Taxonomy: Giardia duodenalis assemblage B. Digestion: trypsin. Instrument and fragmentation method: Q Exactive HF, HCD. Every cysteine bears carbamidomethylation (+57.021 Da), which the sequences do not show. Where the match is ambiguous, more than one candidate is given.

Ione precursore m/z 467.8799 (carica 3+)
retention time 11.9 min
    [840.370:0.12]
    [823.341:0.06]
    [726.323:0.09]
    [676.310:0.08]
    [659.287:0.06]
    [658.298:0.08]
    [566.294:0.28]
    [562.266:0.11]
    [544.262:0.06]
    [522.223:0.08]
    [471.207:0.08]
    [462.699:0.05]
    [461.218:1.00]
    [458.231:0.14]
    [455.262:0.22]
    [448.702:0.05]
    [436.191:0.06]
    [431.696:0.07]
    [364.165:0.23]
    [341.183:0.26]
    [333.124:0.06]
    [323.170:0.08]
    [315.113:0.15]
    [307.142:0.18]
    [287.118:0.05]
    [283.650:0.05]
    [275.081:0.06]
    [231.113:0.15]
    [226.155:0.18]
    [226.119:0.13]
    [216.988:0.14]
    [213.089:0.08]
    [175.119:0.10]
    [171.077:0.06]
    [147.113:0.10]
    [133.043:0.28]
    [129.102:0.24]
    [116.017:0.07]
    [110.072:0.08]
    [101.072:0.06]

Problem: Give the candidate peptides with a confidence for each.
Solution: KPDPQCNTPGCK
Chance of being right: 0.99

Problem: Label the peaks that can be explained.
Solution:
immonium Q	101.072
y1-H2O	129.102
immonium C(cam)	133.043
y1	147.113
internal PD	213.089
internal PQ	226.119
b2	226.155
y4 2+	231.113
internal CN	275.081
b5 2+	283.650
y2	307.142
internal PGC	315.113
b3-H2O	323.170
b3	341.183
y3	364.165
y4	461.218
b8-NH3 2+	462.699
b8 2+	471.207
y9-H2O 2+	522.223
y5	562.266
b5	566.294
y6-H2O	658.298
y6-NH3	659.287
y6	676.310
b6	726.323
b7-NH3	823.341
b7	840.370

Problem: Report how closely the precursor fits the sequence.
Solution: Calc. m/z 467.8798, error +0.1 ppm.